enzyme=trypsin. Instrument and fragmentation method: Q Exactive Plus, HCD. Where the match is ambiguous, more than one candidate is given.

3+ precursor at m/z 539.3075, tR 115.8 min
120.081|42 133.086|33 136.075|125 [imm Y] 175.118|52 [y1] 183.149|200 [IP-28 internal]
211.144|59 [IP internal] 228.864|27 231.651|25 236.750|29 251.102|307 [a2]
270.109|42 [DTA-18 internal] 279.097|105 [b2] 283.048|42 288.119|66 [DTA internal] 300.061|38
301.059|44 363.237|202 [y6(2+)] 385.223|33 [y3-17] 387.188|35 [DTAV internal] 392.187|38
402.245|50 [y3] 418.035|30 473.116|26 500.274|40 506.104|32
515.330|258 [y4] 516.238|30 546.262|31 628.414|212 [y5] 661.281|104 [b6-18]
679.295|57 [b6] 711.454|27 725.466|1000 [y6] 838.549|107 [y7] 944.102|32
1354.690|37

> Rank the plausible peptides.
DYIDTAVIPLINIR
Probability correct: 99%

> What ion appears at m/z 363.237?
The peak at m/z 363.237 comes from y6(2+), that is, the last 6 residues (PLINIR), charge 2+.

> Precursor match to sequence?
From the calculated m/z, 539.3066, an error of +1.6 ppm follows.

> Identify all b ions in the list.
b2 and b6.